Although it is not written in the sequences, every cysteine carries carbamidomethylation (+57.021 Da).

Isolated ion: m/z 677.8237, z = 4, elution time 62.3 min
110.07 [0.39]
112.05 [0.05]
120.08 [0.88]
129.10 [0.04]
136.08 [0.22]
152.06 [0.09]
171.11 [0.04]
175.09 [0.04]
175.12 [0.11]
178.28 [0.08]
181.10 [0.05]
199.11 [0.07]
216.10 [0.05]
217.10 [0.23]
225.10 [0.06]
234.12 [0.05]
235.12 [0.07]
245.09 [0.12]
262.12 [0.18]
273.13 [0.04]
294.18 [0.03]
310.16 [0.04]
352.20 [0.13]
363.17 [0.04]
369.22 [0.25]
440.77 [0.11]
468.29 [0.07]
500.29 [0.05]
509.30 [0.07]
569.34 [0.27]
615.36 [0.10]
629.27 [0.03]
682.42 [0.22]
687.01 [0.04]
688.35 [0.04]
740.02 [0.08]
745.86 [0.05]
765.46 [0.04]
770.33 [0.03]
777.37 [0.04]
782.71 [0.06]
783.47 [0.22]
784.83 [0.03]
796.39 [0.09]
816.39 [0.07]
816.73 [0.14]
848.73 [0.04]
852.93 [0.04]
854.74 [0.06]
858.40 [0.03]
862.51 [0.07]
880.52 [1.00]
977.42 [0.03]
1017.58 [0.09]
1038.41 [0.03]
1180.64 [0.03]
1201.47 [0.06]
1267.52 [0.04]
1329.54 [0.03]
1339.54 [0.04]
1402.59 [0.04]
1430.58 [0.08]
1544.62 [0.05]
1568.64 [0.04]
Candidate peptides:
1. FNTQCTRPDCTFYHPTITVPPR - 99%
Molecular formula: C119H178N34O35S2; Calculated mass: 2707.2635 Da; Intensity explained: 75%; Bond coverage: 12 of 21; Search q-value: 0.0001; Taxon: Mus musculus; Order not fixed by the main ion series: F1-N2, C5-F12
Peak annotations: 110.07 = imm H | 120.08 = imm F | 136.08 = imm Y | 171.11 = internal PT-28 | 175.12 = y1 | 181.10 = internal PT-18 | 199.11 = internal PT | 216.10 = internal NT | 234.12 = a2 | 235.12 = internal HP | 245.09 = b2-17 | 262.12 = b2 | 294.18 = internal VPP | 352.20 = y3-17 | 363.17 = b3 | 369.22 = y3 | 440.77 = y8(2+) | 468.29 = y4 | 500.29 = y9-18(2+) | 509.30 = y9(2+) | 569.34 = y5 | 682.42 = y6 | 740.02 = y18(3+) | 765.46 = y7-18 | 782.71 = y19(3+) | 783.47 = y7 | 816.39 = y20(3+) | 816.73 = y20(3+) isotope | 862.51 = y8-18 | 880.52 = y8 | 1017.58 = y9 | 1180.64 = y10

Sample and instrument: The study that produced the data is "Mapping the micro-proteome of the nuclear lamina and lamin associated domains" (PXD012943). Biological source: Mus musculus. Enzyme: trypsin. The spectra come from LTQ Orbitrap, and fragmentation was by HCD.